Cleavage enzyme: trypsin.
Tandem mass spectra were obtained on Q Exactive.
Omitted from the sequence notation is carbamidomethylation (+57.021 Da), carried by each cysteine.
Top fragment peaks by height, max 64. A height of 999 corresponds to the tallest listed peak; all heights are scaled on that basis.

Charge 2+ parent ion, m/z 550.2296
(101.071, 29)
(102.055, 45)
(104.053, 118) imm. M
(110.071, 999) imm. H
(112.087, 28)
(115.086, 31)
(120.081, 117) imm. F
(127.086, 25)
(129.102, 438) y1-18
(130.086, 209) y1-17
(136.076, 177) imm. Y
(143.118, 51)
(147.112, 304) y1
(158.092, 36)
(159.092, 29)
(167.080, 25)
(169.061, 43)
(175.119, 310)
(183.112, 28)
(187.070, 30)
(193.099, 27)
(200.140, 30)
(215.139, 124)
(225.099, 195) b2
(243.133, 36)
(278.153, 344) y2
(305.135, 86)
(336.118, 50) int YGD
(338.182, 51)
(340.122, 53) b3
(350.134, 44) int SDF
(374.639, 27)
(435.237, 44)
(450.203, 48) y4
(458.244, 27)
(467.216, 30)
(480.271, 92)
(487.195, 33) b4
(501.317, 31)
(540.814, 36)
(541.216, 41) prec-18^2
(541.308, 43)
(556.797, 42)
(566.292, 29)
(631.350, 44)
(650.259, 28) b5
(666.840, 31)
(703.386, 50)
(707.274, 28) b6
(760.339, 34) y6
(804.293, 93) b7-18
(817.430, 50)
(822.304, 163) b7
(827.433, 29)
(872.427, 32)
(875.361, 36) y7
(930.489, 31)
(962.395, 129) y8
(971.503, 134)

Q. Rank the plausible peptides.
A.
* HSDFYGDMK (99%)

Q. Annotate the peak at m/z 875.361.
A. Identity of m/z 875.361: y7 - the last 7 residues (DFYGDMK), charge 1+.